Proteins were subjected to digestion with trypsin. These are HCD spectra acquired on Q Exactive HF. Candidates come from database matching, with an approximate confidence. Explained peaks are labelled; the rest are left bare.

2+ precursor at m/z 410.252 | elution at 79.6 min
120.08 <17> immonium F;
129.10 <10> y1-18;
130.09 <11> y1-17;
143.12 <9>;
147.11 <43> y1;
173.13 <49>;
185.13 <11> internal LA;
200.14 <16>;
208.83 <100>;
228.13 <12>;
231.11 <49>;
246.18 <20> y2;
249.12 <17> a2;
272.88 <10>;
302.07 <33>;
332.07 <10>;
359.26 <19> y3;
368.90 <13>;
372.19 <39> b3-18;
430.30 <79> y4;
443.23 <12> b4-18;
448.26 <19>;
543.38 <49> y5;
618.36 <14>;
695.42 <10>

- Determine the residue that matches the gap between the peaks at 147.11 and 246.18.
  Gap of 99.07 observed, consistent with residue mass 99.07 for valine (V).

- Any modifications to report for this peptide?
  No, none to report.

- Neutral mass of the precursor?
  818.489 Da, calculated as (m/z − 1.00728) × 2.

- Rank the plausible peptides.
  EFLALVK, 0.99

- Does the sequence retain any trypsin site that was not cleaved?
  Missed sites: 0.